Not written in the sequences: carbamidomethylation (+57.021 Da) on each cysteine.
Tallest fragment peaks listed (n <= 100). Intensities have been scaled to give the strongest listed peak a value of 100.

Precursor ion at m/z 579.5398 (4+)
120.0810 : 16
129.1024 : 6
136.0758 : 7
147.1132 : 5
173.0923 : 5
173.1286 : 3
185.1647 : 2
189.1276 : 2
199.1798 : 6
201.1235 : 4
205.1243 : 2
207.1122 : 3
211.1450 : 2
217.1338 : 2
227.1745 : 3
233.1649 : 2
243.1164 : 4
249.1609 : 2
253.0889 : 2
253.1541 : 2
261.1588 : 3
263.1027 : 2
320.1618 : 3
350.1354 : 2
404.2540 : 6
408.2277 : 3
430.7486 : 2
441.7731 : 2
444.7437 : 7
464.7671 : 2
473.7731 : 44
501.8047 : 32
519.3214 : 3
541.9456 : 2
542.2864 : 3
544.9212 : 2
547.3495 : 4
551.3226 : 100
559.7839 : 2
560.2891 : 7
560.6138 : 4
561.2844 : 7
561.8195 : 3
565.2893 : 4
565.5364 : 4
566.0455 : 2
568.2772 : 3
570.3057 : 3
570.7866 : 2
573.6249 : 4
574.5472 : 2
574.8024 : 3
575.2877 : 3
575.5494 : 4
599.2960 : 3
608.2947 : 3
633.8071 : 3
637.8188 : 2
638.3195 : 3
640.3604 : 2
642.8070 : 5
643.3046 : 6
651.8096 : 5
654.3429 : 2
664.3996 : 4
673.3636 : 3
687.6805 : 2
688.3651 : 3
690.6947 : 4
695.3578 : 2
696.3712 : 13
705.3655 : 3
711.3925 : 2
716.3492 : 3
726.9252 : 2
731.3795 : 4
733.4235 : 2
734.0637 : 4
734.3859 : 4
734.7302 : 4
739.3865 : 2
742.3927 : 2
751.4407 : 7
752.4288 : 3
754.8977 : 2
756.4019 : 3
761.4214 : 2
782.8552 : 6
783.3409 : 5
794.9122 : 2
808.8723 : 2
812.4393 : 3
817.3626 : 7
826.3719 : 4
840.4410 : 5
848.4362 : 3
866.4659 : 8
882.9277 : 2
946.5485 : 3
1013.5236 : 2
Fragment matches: 147.1132 y1, 404.2540 y4, 551.3226 y5, 664.3996 y6, 751.4407 y7, 866.4659 y8, 1013.5236 y9, 608.2947 b10 2+, 651.8096 b11 2+, 782.8552 b13 2+, 826.3719 b14 2+, 882.9277 b15 2+, 129.1024 y1-H2O, 733.4235 y7-H2O, 848.4362 y8-H2O, 599.2960 b10-H2O 2+, 642.8070 b11-H2O 2+, 643.3046 b11-NH3 2+, 716.3492 b12-H2O 2+, 817.3626 b14-H2O 2+, 575.2877 precursor-NH3 4+, 350.1354 internal SFD, 120.0810 imm(F), 136.0758 imm(Y)
Top hit: HPQEMKTYSLSFDSLFSAVK
Confidence: very likely
Calculated mass: 2314.1304 Da
Bonds covered: 8 of 19
Measured neutral mass: 2314.130 Da

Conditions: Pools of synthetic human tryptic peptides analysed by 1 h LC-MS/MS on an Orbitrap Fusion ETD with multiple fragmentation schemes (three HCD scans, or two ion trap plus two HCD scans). Fragmentation technique: HCD. Sample: chemically synthesised peptides.